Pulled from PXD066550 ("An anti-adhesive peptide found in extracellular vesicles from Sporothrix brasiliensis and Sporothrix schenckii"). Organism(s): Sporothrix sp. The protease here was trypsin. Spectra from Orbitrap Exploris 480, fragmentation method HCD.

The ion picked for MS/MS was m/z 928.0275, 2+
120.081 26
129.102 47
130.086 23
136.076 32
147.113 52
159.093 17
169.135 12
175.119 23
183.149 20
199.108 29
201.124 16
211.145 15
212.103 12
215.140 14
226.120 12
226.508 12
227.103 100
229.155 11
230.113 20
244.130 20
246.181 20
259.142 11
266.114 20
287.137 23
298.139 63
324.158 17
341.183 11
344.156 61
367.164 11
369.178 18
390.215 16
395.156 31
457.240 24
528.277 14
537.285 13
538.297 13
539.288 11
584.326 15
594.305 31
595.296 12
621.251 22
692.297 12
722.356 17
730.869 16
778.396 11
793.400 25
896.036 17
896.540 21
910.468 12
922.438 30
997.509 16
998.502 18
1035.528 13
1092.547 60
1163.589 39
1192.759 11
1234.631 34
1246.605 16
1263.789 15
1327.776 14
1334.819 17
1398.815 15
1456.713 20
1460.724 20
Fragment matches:
- 147.113: y1 +K
- 246.181: y2 +V
- 1327.776: y12
- 1398.815: y13 +A
- 287.137: b3 +(carb)-SGV
- 344.156: b4 +G
- 457.240: b5 +I
- 528.277: b6 +A
- 129.102: y1-18
- 130.086: y1-17
- 229.155: y2-17
- 1334.819: y13-64
- 997.509: b11-18
- 259.142: a3
Peptide: (carb)-SGVGIAAM(ox)GVLRPDLIVK
Probability correct: 40%
Not ruled out: none in contention
Precursor neutral mass: 1854.040 Da